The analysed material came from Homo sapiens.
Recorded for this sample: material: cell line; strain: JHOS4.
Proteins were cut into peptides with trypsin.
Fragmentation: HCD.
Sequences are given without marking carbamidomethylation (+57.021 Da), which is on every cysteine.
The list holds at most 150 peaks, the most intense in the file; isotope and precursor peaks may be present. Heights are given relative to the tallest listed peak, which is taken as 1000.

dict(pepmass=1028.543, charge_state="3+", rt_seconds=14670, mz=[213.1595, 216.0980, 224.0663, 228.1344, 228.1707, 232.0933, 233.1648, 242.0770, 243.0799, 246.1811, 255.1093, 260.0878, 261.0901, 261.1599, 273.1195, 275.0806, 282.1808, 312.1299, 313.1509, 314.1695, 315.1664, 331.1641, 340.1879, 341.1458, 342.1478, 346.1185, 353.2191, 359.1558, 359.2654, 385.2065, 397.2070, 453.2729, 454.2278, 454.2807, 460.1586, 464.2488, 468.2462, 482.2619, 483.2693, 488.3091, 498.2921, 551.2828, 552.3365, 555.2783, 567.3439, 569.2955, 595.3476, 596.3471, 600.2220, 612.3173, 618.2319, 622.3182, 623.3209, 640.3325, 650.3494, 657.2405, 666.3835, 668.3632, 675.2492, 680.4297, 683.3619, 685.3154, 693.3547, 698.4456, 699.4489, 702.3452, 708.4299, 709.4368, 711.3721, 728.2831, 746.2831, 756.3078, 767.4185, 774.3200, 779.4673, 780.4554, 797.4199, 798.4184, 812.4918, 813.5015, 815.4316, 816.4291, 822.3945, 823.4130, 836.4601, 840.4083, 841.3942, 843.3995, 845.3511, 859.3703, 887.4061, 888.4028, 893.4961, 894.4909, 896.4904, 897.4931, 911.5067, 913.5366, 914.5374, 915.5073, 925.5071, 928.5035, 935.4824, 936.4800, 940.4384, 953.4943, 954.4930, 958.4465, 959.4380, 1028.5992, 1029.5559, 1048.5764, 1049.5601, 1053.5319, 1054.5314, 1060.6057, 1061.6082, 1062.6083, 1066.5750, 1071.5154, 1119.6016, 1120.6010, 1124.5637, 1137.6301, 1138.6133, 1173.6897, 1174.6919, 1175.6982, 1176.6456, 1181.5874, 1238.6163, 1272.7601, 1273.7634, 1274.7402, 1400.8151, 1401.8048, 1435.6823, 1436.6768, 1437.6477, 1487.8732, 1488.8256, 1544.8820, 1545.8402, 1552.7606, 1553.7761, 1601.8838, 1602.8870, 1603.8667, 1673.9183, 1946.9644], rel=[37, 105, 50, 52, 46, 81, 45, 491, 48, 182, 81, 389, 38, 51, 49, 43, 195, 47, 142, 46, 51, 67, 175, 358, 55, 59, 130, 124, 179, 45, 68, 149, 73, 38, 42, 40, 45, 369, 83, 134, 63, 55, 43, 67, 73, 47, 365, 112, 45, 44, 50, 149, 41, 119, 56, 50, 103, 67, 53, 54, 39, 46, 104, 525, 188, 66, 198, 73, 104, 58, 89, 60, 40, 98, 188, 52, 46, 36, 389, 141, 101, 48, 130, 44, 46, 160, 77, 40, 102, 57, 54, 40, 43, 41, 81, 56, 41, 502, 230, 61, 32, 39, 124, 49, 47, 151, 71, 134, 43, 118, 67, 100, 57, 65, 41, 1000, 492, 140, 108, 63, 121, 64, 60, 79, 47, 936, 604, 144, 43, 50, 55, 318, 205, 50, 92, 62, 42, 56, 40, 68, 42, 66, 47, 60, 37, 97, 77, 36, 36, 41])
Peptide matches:
1) DGSVPLAAEILAGGCAGGSQVIFTNPLEIVK [0.99]
Modified residues: only the fixed ones; Calculated mass: 3082.6009 Da; Protein: Electrogenic aspartate/glutamate antiporter SLC25A13, mitochondrial (SLC25A13, Q9UJS0); Residues: 423-453; Organism: Homo sapiens; Stretches of unproven order: D1-S3, P5-L6, G13-A16, G18-S19, P26-L27, V30-K31
Peak annotations:
- 1060.6057: y9
- 1173.6897: y10
- 1174.6919: y10 13C
- 698.4456: y6
- 913.5366: y8
- 1061.6082: y9 13C
- 242.0770: b3-H2O
- 812.4918: y7
- 260.0878: b3
- 482.2619: internal PLAAE
- 595.3476: internal PLAAEI
- 341.1458: b4-H2O
- 1272.7601: y11
- 914.5374: y8 13C
- 1273.7634: y11 13C
- 282.1808: internal PLA
- 699.4489: y6 13C
- 246.1811: y2
- 359.2654: y3
- 340.1879: internal PLE
- 840.4083: b9
- 953.4943: b10
- 622.3182: b7-H2O
- 453.2729: internal PLEI
- 1175.6982: y10 13C2
- 313.1509: internal TNP
- 813.5015: y7 13C
- 1062.6083: y9 13C2
- 488.3091: y4
- 353.2191: internal PLAA
- 822.3945: b9-H2O
- 359.1558: b4
- 935.4824: b10-H2O
- 1119.6016: b12-H2O
- 640.3325: b7
- 596.3471: internal PLAAEI 13C
- 1066.5750: b11
- 216.0980: internal SQ
- 693.3547: b8-H2O
- 711.3721: b8
- 1048.5764: b11-H2O
- 1601.8838: y15
- 1400.8151: y12
- 483.2693: internal PLAAE 13C
- 232.0933: a3
- 255.1093: internal GSQ-H2O
- 1137.6301: b12
- 1602.8870: y15 13C
- 454.2278: internal NPLE
- 954.4930: b10 13C
- 331.1641: a4
- 1544.8820: y14
- 1120.6010: b12-H2O 13C
- 346.1185: internal AGGC
- 342.1478: b4-H2O 13C
- 551.2828: b6-H2O
- 680.4297: y6-H2O
- 228.1344: internal QV
- 261.1599: internal IF
- 315.1664: internal SQV
- 273.1195: internal GSQ
- 936.4800: b10-H2O 13C
- 243.0799: b3-H2O 13C
- 569.2955: b6
- 314.1695: internal AEI
- 228.1707: y2-H2O
- 385.2065: internal LAAE
- 233.1648: internal IF-CO
- 552.3365: internal PLEIV
- 275.0806: internal GGC
- 623.3209: b7-H2O 13C
- 454.2807: internal PLEI 13C
- 261.0901: b3 13C
- 213.1595: internal VI